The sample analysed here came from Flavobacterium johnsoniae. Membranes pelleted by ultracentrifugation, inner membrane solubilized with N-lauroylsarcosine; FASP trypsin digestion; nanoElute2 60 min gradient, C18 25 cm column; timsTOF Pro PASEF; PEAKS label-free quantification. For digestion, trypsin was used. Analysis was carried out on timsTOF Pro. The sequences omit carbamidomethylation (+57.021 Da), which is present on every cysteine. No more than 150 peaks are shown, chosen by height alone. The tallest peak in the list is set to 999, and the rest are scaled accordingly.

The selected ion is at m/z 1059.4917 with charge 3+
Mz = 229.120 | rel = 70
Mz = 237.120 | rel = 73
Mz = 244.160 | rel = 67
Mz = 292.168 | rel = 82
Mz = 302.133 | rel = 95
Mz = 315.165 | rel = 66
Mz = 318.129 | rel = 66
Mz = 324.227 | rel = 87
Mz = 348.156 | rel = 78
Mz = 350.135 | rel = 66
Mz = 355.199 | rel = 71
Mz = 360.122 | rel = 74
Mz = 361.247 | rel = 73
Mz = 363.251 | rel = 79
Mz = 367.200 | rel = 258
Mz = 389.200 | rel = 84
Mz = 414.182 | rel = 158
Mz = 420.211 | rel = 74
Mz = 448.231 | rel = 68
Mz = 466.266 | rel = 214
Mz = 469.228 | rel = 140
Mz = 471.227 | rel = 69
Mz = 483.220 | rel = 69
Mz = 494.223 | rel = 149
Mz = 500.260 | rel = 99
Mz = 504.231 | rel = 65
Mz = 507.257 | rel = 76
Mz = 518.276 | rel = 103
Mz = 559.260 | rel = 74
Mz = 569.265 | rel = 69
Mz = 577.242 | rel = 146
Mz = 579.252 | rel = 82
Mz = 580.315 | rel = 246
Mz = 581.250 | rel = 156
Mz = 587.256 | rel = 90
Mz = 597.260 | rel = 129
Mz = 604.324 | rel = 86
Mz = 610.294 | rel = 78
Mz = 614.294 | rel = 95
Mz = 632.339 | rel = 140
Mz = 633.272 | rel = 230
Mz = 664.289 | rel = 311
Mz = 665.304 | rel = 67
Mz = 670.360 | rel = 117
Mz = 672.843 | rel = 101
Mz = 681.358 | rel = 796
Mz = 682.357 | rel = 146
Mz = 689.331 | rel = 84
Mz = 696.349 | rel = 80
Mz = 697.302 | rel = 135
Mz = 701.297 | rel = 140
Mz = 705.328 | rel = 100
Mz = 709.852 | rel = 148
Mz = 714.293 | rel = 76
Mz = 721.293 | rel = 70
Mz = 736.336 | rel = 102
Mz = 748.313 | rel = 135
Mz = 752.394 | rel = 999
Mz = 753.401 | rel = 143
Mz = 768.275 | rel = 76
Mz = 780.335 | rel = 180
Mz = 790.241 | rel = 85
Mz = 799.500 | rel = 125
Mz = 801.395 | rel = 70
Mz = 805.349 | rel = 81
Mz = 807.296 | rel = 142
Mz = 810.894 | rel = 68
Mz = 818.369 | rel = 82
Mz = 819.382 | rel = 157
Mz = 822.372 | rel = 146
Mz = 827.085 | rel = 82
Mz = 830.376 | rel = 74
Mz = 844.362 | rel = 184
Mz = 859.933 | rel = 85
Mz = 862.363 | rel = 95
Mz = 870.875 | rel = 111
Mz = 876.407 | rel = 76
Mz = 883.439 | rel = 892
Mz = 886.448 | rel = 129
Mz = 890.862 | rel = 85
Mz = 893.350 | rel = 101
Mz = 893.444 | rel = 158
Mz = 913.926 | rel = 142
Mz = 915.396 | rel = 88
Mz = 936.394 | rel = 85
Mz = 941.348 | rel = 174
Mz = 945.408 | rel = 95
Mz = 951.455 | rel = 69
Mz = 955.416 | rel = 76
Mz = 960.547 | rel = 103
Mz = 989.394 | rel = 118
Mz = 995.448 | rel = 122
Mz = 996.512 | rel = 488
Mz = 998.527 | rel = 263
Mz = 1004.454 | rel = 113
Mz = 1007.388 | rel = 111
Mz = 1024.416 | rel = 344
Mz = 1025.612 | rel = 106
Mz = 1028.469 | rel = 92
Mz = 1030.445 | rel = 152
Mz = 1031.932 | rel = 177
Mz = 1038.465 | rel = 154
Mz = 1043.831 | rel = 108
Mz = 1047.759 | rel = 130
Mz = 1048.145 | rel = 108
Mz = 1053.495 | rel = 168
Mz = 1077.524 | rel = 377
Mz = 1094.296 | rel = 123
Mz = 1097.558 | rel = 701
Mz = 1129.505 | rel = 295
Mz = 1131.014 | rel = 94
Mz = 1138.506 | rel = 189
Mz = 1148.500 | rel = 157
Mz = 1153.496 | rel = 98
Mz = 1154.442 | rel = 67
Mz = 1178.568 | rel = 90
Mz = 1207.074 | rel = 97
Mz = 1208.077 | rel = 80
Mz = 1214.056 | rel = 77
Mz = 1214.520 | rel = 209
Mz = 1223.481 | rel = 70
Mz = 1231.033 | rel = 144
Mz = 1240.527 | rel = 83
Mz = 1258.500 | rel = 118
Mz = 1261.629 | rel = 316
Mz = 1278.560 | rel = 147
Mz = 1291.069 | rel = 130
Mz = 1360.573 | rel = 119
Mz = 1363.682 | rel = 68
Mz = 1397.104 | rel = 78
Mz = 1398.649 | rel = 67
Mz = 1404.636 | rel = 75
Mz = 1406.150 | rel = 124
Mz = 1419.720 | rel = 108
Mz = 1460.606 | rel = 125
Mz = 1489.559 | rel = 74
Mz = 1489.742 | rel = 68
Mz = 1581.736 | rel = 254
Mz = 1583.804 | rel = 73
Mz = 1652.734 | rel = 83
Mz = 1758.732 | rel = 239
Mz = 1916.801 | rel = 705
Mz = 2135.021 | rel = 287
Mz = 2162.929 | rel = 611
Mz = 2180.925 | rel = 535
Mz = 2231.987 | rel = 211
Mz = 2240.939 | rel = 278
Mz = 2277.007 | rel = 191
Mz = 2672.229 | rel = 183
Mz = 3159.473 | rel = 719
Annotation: 229.120 int(VE) | 315.165 int(TNV) | 367.200 y3+ | 389.200 b4+ | 466.266 y4+ | 504.231 b5+ | 580.315 y5+ | 633.272 b6+ | 681.358 y6+ | 682.357 y6+ M+1 | 709.852 y13++ | 752.394 y7+ | 753.401 y7+ M+1 | 883.439 y8+ | 951.455 y18-NH3++ | 996.512 y9+ | 1007.388 b10-NH3+ | 1024.416 b10+ | 1053.495 precursor-H2O+++ | 1097.558 y10+ | 1207.074 y23-NH3++ | 1240.527 b12-H2O+ | 1258.500 b12+ | 1489.742 y14+ | 1758.732 b17+ | 1916.801 b19+ | 2135.021 y20-H2O+ | 2162.929 b21-H2O+ | 2180.925 b21+ | 2277.007 b22-NH3+
Leading candidate: STVTDENGGYSFSNVEAGTYTIMATNVGYK
Conf.: 0.90
Next best: none close
PTMs: none | Theoretical neutral mass: 3175.4292 Da | Backbone bonds with an ion: 16 of 29 | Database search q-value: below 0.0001 | Species: Flavobacterium johnsoniae | Observed mass: 3175.453 Da